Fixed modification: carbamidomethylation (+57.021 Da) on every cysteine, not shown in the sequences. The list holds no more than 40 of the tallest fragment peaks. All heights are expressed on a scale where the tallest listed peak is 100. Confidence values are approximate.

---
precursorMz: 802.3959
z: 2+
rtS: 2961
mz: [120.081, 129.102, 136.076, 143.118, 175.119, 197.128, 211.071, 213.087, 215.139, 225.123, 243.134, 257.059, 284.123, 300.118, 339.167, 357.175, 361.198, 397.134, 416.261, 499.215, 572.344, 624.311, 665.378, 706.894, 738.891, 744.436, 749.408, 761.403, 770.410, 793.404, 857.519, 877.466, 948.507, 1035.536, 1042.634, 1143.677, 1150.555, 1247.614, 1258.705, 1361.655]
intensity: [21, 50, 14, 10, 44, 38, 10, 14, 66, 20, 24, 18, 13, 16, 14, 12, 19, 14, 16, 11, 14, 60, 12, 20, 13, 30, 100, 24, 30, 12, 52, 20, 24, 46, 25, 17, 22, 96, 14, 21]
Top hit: EINPDSAQPYKWR (99%)
PTMs: none; Precursor mass error: -1.1 ppm; Share of listed intensity explained: 59%; Cleavages seen: 9 of 12; Stretches of unproven order: E1-I2, P9-K11
Matched peaks:
136.076: imm Y
175.119: y1
213.087: internal-PD
215.139: a2
225.123: b2-H2O
243.134: b2
300.118: internal-PDS
339.167: b3-H2O
357.175: b3
361.198: y2
499.215: internal-PDSAQ
624.311: y10++
749.408: y5
877.466: y6
948.507: y7
1035.536: y8
1150.555: y9
1247.614: y10
1361.655: y11

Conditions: Sample from Homo sapiens. Fragmented by HCD.